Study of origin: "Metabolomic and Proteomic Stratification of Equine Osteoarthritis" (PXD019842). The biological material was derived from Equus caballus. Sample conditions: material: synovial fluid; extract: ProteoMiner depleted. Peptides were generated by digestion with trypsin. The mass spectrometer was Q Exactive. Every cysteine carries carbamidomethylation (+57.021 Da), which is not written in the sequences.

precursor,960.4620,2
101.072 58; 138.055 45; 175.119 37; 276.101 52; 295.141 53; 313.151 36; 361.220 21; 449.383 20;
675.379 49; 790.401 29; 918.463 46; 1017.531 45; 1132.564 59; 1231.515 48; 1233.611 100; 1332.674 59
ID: PSQM[Oxidation]QVTDVQDNSISVR
Confidence in the match: 99%
Competing matches: none
Modifications: oxidation on M4; Elemental formula: C77H130N24O31S; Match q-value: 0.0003; From protein: Fibronectin (FN1, Q28377); Location: 1636-1652; Species: Equus caballus; Measured neutral mass: 1918.909 Da
Fragment matches: y1 at 175.119; y3 at 361.220; y6 at 675.379; y7 at 790.401; y8 at 918.463; y9 at 1017.531; y10 at 1132.564; y11 at 1233.611; y12 at 1332.674; b3 at 313.151; b3-H2O at 295.141; int(QM[Oxidation]) at 276.101; imm Q at 101.072